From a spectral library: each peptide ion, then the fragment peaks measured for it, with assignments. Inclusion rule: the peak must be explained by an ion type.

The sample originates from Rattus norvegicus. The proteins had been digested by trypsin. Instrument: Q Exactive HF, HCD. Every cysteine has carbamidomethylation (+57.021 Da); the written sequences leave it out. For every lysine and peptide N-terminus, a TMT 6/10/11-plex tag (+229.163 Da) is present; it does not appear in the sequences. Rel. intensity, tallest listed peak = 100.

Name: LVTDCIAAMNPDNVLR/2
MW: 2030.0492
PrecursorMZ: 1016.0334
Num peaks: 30
175.119 46 y1
230.170 63 intact tag
315.260 29 a1
343.255 85 b1
414.328 11 a2
442.323 68 b2
501.315 100 y4
543.371 19 b3
658.398 81 b4
696.366 7 y6-NH3
713.394 24 y6
818.431 27 b5
827.437 17 y7
931.515 27 b6
958.481 15 y8
1002.549 27 b7
1007.034 13 precursor-H2O++
1007.526 26 precursor-NH3++
1029.519 19 y9
1073.587 25 b8
1100.553 29 y10
1204.630 19 b9
1213.637 10 y11
1318.671 24 b10
1373.668 42 y12
1488.697 11 y13
1530.756 15 b12
1531.756 15 b12 iso1
1589.741 30 y14
1688.808 24 y15
Chance of being right: 0.99

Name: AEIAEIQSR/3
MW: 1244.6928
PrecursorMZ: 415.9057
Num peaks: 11
102.056 47 E immonium
158.093 19 y1-NH3
175.119 47 y1
230.171 100 intact tag
390.210 24 y3
430.245 43 b2
503.295 29 y4
543.338 40 b3
614.379 20 b4
632.335 26 y5
743.419 19 b5
Chance of being right: 0.99

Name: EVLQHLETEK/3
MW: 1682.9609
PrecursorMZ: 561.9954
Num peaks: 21
101.071 7 Q immonium
110.072 100 H immonium
230.170 28 intact tag
251.151 4 int(HL)
359.212 4 b1
376.276 31 y1
418.746 31 b5++
458.282 10 b2
475.289 8 b6++
493.281 5 y6++
505.322 12 y2
539.809 8 b7++
556.325 4 precursor-NH3+++
571.366 20 b3
606.367 30 y3
671.432 5 a4
699.425 61 b4
717.399 8 y4-H2O
735.410 38 y4
836.484 7 b5
848.494 20 y5
Chance of being right: 0.99